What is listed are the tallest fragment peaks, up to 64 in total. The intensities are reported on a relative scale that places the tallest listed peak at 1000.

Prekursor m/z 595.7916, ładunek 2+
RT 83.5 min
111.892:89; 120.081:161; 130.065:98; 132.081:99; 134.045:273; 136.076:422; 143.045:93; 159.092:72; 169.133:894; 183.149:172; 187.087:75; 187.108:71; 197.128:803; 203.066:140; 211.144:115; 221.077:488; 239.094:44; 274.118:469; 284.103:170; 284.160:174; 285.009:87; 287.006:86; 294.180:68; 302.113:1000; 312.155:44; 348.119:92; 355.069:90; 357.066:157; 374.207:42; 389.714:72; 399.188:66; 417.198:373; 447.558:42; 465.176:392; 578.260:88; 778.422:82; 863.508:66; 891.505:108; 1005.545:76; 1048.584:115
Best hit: DWYLPVPVSD
Assignment confidence: very high
Chemical formula: C57H79N11O17; Monoisotopic mass: 1189.5655 Da; Bond coverage: 6 of 9; Residues whose order the peaks leave open: D1-W2, P5-V6, P7-V8
Assignments:
134.045  y1+
136.076  immonium Y
159.092  immonium W
169.133  internal-PV-CO
183.149  internal-LP-CO
187.108  internal-VS
197.128  internal-PV
203.066  y2-H2O+
211.144  internal-LP
221.077  y2+
274.118  a2+
284.103  b2-H2O+
284.160  internal-PVS
294.180  internal-PVP
302.113  b2+
374.207  internal-YLP
399.188  y4-H2O+
417.198  y4+
465.176  b3+
578.260  b4+

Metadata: The origin of the sample is Synechococcus elongatus PCC 7942 = FACHB-805. Sample conditions: strain: PCC 7942; material: isolated thylakoid membranes; genotype: wild type; medium: BG11; treatment: growth light (40 µmol photons m-2 s-1); time: 14 days. Protein digestion was performed with trypsin. Tandem mass spectra were obtained on Q Exactive.